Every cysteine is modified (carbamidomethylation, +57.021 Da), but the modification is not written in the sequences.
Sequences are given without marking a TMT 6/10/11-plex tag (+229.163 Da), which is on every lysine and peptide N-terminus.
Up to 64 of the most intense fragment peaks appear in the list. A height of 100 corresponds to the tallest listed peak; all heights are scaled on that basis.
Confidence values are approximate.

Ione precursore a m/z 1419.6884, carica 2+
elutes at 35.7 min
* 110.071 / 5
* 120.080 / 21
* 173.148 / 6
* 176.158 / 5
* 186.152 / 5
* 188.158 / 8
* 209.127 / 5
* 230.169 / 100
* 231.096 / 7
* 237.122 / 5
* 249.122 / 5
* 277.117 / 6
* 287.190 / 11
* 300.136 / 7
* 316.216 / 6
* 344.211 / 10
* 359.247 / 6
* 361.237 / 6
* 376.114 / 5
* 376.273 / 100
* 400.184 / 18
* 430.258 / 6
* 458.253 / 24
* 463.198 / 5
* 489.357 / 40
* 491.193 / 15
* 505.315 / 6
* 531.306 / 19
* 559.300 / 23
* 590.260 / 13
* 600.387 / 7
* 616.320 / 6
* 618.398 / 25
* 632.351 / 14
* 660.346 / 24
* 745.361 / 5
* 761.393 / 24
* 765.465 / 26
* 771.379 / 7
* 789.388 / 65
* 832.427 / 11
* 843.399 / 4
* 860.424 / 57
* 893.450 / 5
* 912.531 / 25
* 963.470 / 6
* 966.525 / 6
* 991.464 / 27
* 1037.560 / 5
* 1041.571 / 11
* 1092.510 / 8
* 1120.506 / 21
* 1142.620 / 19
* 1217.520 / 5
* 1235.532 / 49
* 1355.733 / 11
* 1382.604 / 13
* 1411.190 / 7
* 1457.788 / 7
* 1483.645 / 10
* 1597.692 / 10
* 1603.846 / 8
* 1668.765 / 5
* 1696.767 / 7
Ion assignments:
376.27 → y1
230.17 → intact tag
789.39 → b6
860.42 → b7
1235.53 → b10
489.36 → y2
991.46 → b8
765.47 → y4
618.40 → y3
912.53 → y5
458.25 → b3
660.35 → b5
761.39 → a6
559.30 → b4
120.08 → imm(F)
1120.51 → b9
1142.62 → y7
531.31 → a4
632.35 → a5
1382.60 → b11
287.19 → b1
832.43 → a7
1355.73 → y10
1041.57 → y6
1483.65 → b12
344.21 → b2
1597.69 → b14
1092.51 → a9
1603.85 → y12
1696.77 → b15
231.10 → TE internal
771.38 → b6-H2O
600.39 → y3-H2O
277.12 → EF internal
430.26 → a3
963.47 → a8
316.22 → a2
359.25 → y1-NH3
249.12 → FT internal
1668.77 → a15
1217.52 → b10-H2O
376.11 → MED internal
843.40 → b7-NH3
Putative peptide: GGNTTEAMEDFTGGVTEFFEIK, very strong, 99%
Explained intensity: 86%
Backbone bonds with an ion: 20 of 21

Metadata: They suggest casein labelled with tandem mass tags (TMT) and measured in four runs, possibly as a method or standard test. Proteins were subjected to digestion with trypsin. The spectra were recorded with HCD fragmentation.